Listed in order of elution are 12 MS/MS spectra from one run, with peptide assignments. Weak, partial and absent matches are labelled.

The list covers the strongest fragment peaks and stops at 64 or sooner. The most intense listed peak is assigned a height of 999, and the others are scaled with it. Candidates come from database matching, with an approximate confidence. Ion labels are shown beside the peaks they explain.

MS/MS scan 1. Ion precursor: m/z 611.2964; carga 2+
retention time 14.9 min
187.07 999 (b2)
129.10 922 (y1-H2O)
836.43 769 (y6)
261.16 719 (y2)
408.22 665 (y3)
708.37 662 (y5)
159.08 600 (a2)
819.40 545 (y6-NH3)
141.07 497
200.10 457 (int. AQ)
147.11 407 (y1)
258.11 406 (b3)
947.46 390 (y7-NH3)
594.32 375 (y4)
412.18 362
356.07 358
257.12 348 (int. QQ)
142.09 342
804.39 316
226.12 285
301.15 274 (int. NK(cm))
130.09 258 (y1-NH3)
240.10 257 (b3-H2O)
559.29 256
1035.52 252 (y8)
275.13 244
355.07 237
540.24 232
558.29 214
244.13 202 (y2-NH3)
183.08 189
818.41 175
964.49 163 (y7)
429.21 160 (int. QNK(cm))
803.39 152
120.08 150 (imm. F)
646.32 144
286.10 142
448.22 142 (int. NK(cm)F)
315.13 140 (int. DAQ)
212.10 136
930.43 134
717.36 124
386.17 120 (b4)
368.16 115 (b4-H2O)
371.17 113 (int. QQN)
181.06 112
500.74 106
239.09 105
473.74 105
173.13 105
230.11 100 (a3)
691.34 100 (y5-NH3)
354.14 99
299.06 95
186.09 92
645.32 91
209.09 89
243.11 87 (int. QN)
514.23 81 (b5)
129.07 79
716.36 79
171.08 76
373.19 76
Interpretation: ADAQQNK(cm)FNK, moderate, 75%; alternatively something else, very low, 25%

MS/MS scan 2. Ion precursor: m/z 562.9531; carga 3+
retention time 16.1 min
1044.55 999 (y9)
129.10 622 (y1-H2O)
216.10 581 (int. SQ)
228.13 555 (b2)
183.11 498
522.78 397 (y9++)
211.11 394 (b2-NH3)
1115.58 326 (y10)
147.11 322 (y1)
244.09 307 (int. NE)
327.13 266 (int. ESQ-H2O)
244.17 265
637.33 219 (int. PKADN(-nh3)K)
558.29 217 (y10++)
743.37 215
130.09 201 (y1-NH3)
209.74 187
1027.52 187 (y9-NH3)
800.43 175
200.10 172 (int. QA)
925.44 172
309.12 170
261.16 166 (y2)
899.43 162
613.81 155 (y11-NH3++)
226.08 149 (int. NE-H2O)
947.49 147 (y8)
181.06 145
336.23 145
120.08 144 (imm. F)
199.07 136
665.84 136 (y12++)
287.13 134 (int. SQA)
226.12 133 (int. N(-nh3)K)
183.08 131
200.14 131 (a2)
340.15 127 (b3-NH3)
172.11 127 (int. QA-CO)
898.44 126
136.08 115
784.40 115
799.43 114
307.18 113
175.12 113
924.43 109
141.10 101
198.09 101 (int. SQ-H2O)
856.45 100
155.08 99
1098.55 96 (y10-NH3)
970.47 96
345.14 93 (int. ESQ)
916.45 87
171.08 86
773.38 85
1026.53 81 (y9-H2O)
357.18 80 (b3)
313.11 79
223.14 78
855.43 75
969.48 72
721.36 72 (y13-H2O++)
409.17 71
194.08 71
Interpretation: LNESQAPKADN(-nh3)KFNK, low, 55%; alternatively LNESQAPKADNKFN(-nh3)K, very low, 10%; alternatively something else, very low, 35%
The site of the modification is ambiguous.

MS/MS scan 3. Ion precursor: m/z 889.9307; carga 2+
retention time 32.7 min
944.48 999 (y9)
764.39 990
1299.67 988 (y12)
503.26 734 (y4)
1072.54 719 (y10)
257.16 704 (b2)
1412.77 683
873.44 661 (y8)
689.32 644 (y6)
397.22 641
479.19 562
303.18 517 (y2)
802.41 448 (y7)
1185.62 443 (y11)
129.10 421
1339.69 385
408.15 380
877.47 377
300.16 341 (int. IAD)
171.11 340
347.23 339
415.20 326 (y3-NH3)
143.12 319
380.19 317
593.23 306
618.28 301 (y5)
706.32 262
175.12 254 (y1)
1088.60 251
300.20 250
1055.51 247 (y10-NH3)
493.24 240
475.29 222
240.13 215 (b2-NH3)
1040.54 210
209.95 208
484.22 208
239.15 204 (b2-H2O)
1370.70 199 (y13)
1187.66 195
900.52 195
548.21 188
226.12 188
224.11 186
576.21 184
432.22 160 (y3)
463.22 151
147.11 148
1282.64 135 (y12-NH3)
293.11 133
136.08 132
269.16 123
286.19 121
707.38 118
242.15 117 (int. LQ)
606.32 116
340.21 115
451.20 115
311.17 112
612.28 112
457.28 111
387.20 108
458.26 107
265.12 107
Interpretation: KQC(mmts)ANLQAAIADAEQR selected as M+3, very high, 99%
Molecular formula: C71H122N24O25S2
Residues the ladder does not order: K1-Q2

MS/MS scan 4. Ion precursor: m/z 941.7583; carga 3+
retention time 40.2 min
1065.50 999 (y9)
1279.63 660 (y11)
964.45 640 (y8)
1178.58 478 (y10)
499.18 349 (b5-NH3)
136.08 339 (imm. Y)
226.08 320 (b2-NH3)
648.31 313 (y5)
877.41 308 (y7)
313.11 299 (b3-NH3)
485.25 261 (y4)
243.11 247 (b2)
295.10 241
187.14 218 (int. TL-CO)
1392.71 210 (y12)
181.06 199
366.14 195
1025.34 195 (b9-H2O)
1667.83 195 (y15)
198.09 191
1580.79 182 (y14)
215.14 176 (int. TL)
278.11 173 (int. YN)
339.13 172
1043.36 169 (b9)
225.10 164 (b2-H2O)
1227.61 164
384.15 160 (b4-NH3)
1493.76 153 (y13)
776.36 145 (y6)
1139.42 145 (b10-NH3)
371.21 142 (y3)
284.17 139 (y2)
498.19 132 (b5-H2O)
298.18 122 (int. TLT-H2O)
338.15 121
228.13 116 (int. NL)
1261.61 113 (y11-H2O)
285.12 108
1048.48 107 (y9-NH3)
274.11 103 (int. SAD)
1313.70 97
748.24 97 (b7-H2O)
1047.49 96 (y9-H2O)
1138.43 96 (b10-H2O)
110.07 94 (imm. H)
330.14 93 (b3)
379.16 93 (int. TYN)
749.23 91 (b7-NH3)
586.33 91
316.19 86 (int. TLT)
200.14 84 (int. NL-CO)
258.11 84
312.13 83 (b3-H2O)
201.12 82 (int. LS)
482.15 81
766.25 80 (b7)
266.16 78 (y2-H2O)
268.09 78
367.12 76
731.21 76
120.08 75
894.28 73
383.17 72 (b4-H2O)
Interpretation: QNSADC(mmts)TYNLSSTLTLTSTQYNSHK, very high, 99%
Molecular formula: C116H183N33O45S2
Residues the ladder does not order: Q1-N2, A4-T7, Y8-N9, H24-K25

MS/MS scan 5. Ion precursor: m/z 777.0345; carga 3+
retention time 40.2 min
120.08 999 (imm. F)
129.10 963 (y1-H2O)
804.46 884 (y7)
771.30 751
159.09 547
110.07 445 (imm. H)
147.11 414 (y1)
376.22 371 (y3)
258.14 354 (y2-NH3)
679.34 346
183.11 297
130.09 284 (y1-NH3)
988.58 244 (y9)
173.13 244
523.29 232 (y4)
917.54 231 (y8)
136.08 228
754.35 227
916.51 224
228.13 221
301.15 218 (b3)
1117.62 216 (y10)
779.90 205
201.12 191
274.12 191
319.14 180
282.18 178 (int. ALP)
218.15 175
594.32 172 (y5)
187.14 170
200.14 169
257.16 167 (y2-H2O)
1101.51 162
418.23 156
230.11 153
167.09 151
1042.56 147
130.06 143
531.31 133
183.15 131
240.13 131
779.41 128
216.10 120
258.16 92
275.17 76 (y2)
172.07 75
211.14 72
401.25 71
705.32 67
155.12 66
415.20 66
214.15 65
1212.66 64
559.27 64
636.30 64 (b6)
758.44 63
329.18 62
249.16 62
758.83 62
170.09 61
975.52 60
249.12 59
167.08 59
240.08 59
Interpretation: KGDTFSC(mmts)MVGHEALPLAFTQK selected as M+3, high, 90%
Molecular formula: C102H160N26O30S3
Protein: Immunoglobulin heavy constant alpha 1 (IGHA1, P01876)
Residues the ladder does not order: K1-D3, T4-S6, C7-H11, P15-L16

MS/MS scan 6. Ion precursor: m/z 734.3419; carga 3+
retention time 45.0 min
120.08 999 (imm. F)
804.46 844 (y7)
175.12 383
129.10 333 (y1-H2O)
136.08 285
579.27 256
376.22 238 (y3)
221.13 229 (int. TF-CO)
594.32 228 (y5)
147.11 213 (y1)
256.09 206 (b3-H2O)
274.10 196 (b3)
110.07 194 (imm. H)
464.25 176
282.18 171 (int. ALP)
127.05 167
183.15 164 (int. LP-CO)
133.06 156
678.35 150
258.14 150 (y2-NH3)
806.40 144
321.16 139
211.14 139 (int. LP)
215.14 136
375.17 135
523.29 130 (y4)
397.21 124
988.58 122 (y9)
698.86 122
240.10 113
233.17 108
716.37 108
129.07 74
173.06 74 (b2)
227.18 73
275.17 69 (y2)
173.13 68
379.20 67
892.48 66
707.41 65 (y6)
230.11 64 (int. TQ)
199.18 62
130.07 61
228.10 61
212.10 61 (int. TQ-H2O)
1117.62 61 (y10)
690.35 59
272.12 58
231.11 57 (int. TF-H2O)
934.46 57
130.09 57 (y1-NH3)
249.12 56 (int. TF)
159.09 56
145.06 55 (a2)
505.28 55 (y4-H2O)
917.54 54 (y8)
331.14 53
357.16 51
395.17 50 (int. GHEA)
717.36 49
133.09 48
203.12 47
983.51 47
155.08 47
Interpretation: GDTFSC(mmts)MVGHEALPLAFTQK selected as M+3, very high, 99%
Molecular formula: C96H148N24O29S3
Protein: Immunoglobulin heavy constant alpha 1 (IGHA1, P01876)
Residues the ladder does not order: G1-D2, F4-H10

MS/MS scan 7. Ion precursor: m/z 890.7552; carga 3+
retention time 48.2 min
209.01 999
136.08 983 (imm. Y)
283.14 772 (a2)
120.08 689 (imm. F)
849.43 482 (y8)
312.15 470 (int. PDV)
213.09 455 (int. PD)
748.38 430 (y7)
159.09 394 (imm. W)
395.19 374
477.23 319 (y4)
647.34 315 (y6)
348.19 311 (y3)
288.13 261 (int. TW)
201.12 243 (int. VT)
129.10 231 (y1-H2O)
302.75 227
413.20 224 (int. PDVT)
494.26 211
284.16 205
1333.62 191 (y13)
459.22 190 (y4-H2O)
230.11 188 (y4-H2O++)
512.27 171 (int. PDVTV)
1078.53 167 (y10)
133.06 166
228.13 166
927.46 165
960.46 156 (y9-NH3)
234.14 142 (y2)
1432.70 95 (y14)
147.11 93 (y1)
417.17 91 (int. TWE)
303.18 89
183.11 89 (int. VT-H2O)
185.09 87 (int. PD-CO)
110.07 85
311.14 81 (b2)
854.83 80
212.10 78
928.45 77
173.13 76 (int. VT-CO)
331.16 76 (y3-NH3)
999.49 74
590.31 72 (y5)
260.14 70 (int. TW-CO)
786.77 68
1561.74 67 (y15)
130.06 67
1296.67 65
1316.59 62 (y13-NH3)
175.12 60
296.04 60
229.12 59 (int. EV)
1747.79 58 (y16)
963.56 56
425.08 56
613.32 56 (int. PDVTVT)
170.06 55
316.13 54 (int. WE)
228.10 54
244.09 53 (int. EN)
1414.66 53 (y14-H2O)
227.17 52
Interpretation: YFPDVTVTWEVD(-h2o)GTTQTTGIENSK, moderate, 65%; alternatively YFPDVTVTWEVDGT(-h2o)TQTTGIENSK, very low, 20%; alternatively something else, very low, 15%
The site of the modification is ambiguous.

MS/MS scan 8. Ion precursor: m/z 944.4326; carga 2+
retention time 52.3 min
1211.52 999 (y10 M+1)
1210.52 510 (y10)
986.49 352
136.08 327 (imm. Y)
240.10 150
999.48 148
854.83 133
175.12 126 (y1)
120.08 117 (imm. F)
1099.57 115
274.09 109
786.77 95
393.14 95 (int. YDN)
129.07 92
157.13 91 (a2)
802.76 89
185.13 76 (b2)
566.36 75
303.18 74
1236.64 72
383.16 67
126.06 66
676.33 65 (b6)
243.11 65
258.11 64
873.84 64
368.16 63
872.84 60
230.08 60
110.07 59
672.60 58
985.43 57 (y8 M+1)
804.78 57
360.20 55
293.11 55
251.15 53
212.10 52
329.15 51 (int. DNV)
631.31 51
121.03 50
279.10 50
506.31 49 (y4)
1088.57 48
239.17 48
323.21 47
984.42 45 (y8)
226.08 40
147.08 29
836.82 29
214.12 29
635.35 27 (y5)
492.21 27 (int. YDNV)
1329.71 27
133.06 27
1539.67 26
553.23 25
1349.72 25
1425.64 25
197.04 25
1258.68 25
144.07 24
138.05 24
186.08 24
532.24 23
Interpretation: ALYDNVPEC(mmts)AEELAFR selected as M+2, moderate, 75%; alternatively something else, very low, 25%

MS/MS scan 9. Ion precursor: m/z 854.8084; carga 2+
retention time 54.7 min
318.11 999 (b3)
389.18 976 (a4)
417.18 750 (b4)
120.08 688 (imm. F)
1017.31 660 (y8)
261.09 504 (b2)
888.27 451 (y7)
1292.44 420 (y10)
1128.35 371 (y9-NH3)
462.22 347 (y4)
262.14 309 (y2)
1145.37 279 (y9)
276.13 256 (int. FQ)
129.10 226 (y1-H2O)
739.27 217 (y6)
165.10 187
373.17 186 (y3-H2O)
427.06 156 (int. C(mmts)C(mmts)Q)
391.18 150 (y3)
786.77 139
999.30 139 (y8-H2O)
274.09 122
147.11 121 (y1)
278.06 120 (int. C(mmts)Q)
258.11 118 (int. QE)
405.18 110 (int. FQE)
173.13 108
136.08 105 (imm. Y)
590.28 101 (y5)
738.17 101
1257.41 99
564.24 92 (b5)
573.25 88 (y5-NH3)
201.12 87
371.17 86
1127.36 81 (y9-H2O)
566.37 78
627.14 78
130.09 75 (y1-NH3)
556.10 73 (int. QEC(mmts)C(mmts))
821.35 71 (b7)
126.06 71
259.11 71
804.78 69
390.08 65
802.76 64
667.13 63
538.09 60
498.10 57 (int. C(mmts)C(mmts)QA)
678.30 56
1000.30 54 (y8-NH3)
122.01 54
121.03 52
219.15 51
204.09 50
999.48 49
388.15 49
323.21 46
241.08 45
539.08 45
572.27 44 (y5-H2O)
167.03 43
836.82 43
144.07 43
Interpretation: YN(-nh3)GVFQEC(mmts)C(mmts)QAEDK, moderate, 75%; alternatively something else, very low, 25%

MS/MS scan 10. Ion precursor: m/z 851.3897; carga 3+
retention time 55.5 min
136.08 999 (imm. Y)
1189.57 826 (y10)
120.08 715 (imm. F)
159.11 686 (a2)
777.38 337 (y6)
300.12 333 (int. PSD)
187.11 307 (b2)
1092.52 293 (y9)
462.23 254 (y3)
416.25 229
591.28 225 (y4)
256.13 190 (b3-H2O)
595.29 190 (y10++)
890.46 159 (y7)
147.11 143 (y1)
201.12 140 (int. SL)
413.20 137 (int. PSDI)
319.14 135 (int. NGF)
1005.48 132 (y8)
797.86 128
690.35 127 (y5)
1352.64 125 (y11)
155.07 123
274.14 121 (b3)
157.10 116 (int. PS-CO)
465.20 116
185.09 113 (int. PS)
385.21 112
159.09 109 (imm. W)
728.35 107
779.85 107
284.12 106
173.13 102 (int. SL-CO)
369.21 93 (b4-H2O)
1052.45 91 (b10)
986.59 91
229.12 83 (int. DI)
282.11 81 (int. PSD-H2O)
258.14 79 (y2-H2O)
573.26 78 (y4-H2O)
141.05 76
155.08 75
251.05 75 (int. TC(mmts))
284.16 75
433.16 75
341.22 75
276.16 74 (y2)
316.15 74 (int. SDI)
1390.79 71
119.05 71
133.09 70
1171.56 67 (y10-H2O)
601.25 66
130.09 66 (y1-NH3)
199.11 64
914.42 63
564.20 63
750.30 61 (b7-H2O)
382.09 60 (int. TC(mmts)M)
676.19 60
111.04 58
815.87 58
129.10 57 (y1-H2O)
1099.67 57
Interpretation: SVSLTC(mmts)MINGFYPSDISVEWEK selected as M+1, high, 95%
Molecular formula: C113H171N25O36S3
Residues the ladder does not order: S1-V2, L4-G10

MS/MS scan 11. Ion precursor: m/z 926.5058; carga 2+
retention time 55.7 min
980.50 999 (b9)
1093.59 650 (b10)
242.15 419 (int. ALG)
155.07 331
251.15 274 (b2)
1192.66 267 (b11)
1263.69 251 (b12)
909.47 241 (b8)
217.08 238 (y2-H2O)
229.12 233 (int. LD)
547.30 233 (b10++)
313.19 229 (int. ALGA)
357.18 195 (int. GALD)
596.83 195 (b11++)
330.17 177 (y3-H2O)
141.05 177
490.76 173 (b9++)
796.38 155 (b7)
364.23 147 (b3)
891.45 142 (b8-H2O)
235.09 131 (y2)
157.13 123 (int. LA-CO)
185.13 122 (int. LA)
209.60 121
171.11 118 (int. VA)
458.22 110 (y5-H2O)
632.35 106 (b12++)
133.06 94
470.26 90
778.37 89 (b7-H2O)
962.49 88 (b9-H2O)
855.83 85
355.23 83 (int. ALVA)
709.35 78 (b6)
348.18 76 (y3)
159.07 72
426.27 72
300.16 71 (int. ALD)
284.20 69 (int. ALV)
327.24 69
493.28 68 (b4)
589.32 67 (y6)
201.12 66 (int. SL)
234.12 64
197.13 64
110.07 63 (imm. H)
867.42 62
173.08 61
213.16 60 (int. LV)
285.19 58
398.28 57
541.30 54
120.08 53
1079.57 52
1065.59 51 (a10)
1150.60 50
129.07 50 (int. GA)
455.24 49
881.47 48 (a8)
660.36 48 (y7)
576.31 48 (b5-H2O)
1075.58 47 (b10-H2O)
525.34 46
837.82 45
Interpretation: LHLETDSLALVALGALDT, very high, 99%
Molecular formula: C82H138N20O28
Residues the ladder does not order: L1-H2, T5-D6, L13-A15, D17-T18

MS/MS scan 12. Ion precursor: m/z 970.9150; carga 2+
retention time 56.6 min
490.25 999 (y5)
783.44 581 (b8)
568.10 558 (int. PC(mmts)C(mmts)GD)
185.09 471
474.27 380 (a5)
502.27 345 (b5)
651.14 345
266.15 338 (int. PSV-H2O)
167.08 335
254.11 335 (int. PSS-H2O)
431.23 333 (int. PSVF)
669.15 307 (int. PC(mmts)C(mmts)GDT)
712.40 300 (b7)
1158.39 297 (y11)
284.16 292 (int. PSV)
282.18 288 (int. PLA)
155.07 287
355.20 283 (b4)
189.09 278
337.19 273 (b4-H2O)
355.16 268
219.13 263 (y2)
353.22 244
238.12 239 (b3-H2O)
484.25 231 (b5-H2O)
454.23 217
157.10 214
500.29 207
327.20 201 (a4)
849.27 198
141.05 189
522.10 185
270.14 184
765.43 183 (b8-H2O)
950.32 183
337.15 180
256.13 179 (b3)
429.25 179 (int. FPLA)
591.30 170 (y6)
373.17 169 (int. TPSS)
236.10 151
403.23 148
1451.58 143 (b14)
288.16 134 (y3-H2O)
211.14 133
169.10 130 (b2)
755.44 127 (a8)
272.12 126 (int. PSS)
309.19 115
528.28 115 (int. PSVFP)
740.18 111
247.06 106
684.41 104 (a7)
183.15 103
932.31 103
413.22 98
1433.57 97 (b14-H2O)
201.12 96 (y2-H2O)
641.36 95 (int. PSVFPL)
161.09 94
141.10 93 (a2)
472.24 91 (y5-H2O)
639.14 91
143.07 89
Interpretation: APSVFPLAPC(mmts)C(mmts)GDTPSSTV, very high, 99%
Molecular formula: C82H129N19O27S4
Residues the ladder does not order: A1-P2, P6-L7, P9-D13, P15-S17, T18-V19

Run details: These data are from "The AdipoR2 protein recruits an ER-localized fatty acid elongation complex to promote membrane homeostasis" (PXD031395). The study's record names Caenorhabditis elegans and Homo sapiens. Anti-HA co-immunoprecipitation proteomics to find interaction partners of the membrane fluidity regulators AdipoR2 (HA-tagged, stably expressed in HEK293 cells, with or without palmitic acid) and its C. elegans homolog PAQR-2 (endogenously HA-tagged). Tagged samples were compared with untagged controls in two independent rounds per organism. Recorded for this sample: strain: HEK293; material: cells; extract: anti-HA immunoprecipitate; method: Q Exactive HF, HCD. Proteolytic enzyme: trypsin. Fragment ions were generated by HCD.